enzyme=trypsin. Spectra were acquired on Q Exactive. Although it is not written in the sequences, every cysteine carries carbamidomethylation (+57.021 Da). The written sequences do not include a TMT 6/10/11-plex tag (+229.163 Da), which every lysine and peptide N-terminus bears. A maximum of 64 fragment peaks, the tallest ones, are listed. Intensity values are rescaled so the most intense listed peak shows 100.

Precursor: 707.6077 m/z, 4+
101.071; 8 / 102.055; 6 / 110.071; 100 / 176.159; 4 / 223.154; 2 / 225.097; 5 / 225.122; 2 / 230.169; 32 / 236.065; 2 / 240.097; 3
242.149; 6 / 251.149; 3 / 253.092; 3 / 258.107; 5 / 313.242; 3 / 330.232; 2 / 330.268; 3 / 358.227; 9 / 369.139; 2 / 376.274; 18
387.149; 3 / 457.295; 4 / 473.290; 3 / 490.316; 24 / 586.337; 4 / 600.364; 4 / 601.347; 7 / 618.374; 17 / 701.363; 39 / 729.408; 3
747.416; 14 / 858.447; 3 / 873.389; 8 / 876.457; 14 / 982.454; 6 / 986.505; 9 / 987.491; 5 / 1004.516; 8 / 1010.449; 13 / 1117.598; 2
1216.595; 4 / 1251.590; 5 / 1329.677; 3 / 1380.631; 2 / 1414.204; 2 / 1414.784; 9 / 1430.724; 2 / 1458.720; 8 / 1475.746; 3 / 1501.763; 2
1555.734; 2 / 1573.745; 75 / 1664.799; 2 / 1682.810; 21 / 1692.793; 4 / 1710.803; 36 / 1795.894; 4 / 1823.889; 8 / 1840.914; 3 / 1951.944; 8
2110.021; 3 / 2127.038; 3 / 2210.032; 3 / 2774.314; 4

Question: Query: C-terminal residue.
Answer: Lysine, written K.

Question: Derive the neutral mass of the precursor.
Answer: Computed: 2826.402 Da. Method: (m/z − 1.00728) × 4.

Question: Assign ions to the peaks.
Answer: 376.274 (y1), 490.316 (y2), 618.374 (y3), 747.416 (y4), 876.457 (y5), 1004.516 (y6), 1117.598 (y7), 2127.038 (y15), 358.227 (b1), 457.295 (b2), 586.337 (b3), 701.363 (b4), 986.505 (b6), 1216.595 (b8), 1329.677 (b9), 1458.720 (b10), 1573.745 (b11), 1710.803 (b12), 1823.889 (b13), 1951.944 (b14), 2210.032 (b16), 473.290 (y2-17), 600.364 (y3-18), 601.347 (y3-17), 729.408 (y4-18), 858.447 (y5-18), 987.491 (y6-17), 2110.021 (y15-17), 1555.734 (b11-18), 1692.793 (b12-18), 330.232 (a1), 1430.724 (a10), 1682.810 (a12), 1795.894 (a13), 1414.204 (precursor^2+), 223.154 (internal HL-28), 225.097 (internal DH-28), 240.097 (internal QE-18), 242.149 (internal LQ), 251.149 (internal HL), 253.092 (internal DH), 258.107 (internal QE), 369.139 (internal QEE-18), 387.149 (internal QEE), 101.071 (immonium Q), 102.055 (immonium E), 110.071 (immonium H), 230.169 (tag ion)

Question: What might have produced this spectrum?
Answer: {"QVEDERTELEDHLQEEQNK": "99%"}

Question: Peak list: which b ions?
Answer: b1, b2, b3, b4, b6, b8, b9, b10, b11, b12, b13, b14 and b16.

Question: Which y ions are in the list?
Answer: y1, y2, y3, y4, y5, y6, y7 and y15.

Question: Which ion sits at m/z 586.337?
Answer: m/z 586.337 corresponds to b3, i.e. the first 3 residues (QVE), charge 1+.